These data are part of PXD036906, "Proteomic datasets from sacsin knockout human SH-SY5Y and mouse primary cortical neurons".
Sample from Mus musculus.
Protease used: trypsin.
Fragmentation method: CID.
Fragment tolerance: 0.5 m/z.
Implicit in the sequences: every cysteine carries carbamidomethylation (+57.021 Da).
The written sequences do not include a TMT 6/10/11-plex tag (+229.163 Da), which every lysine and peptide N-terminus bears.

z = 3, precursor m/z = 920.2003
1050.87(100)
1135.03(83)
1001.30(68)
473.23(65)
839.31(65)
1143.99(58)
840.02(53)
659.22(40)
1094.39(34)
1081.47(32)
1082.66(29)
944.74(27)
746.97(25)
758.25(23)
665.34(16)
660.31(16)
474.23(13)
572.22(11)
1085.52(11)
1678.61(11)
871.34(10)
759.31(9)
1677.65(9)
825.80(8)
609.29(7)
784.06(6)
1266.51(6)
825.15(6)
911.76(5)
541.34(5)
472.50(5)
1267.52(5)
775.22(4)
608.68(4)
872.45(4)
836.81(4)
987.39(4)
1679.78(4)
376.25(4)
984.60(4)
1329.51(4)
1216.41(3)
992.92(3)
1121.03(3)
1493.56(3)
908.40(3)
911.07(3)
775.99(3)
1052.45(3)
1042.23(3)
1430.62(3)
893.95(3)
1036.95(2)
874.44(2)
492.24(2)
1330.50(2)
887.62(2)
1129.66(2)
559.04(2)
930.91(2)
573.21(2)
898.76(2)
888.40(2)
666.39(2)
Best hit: SRPSSASSGAVLYGQPLLVSVPK (99%)
Mods: only the fixed ones; Molecular formula: C118[13C]8H210N30[15N]2O36; Precursor mass error: -0.1 ppm; Intensity explained: 72%; Cleavages seen: 12 of 22; From protein: Ubiquitin carboxyl-terminal hydrolase 4 (Usp4, P35123); Measured neutral mass: 2757.579 Da; Residues the ladder does not order: S1-V11
Interpreted peaks: 376.25 y1; 473.23 y2; 572.22 y3; 659.22 y4; 758.25 y5; 871.34 y6; 984.60 y7; 1081.47 y8; 541.34 y8²⁺; 1266.51 y10; 1216.41 b11; 608.68 b11²⁺; 1329.51 b12; 665.34 b12²⁺; 746.97 b13²⁺; 775.22 b14²⁺; 1677.65 b15; 839.31 b15²⁺; 944.74 b17²⁺; 1001.30 b18²⁺; 1050.87 b19²⁺; 1094.39 b20²⁺; 1085.52 b20-NH3²⁺ or b20-H2O²⁺; 1143.99 y21²⁺ or b21²⁺; 474.23 y2 M+1; 573.21 y3 M+1; 660.31 y4 M+1; 759.31 y5 M+1; 872.45 y6 M+1; 1267.52 y10 M+1; 1330.50 b12 M+1; 1678.61 b15 M+1